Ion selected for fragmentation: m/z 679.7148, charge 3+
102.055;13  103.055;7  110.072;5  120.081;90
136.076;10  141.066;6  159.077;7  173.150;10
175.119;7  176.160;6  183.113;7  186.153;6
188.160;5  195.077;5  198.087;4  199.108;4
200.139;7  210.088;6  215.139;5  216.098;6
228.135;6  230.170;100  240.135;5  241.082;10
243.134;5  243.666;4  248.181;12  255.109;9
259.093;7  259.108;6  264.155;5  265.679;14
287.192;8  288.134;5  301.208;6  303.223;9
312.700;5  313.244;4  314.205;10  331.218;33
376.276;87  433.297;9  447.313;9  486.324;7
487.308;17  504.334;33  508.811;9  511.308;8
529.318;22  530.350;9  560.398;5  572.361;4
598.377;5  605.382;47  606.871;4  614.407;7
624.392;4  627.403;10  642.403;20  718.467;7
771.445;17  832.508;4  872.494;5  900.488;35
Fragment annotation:
m/z 102.055: E immonium
m/z 120.081: F immonium
m/z 141.066: GT-H2O internal
m/z 159.077: GT internal
m/z 198.087: TN-H2O internal
m/z 199.108: PT internal
m/z 200.139: NL-CO internal
m/z 215.139: TL internal
m/z 216.098: TN internal
m/z 228.135: NL internal
m/z 230.170: cleaved tag
m/z 241.082: EE-H2O internal
m/z 243.134: LE internal
m/z 259.093: EE internal
m/z 303.223: a1
m/z 331.218: b1
m/z 376.276: y1
m/z 486.324: y2-H2O
m/z 487.308: y2-NH3
m/z 504.334: y2
m/z 511.308: b3-H2O
m/z 529.318: b3
m/z 605.382: y3
m/z 614.407: a4
m/z 624.392: b4-H2O
m/z 642.403: b4
m/z 718.467: y4
m/z 771.445: b5
m/z 832.508: y5
m/z 872.494: a6
m/z 900.488: b6
Candidate: (+229.16)-TPTLEEFGTNLTQK(+229.16)
Match confidence: 99%
Next best: none
Calculated monoisotopic mass: 2036.1196 Da
Precursor mass error: +1.5 ppm
Matched intensity: 73%
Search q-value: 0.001

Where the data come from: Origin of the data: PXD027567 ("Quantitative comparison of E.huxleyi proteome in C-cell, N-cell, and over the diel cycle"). Material from Emiliania huxleyi was analysed. Protease: trypsin. Tandem mass spectra were obtained on Q Exactive HF by means of HCD fragmentation.